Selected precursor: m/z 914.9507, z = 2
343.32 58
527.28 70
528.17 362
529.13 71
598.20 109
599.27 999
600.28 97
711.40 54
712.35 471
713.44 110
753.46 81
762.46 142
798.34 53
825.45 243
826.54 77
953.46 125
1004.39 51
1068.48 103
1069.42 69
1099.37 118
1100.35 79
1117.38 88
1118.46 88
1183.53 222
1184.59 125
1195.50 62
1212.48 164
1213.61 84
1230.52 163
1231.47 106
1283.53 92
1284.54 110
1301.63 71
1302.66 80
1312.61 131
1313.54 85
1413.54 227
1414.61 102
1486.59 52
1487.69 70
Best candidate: TSVQTEDDQLIAGQSAR(+10) (very strong)
Modifications: a heavy SILAC label on R17; Theoretical neutral mass: 1827.8838 Da; Precursor mass error: +1.7 ppm; Cleavages seen: 10 of 16; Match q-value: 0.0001; Measured neutral mass: 1827.887 Da
Peaks accounted for: y3 (343.32), y5 (528.17), y6 (599.27), y7 (712.35), y8 (825.45), y9 (953.46), y10 (1068.48), y11 (1183.53), y12 (1312.61), y13 (1413.54), b9 (1004.39), b10 (1117.38), b11 (1230.52), b12 (1301.63), b14 (1486.59), y14-H2O(2+) (762.46), b10-H2O (1099.37), b11-H2O (1212.48), b12-H2O (1283.53), b12-NH3 (1284.54), y5+i (529.13), y6+i (600.28), y7+i (713.44), y8+i (826.54), y10+i (1069.42), y11+i (1184.59), b11-H2O+i (1213.61), b11+i (1231.47), y12+i (1313.54), y13+i (1414.61)

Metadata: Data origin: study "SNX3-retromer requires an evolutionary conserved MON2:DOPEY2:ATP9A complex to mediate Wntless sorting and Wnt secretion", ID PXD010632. Sample organism: Homo sapiens. Recorded for this sample: strain: RPE-1; material: cell lysate; extract: GFP nanotrap immunoprecipitation; silac channels: GFP (light), GFP-SNX3 (medium), GFP-SNX12 (heavy). The proteins were cleaved with trypsin. Which instrument and fragmentation? LTQ Orbitrap Velos and CID. Fragments were measured at unit resolution, so match them within 0.5 m/z.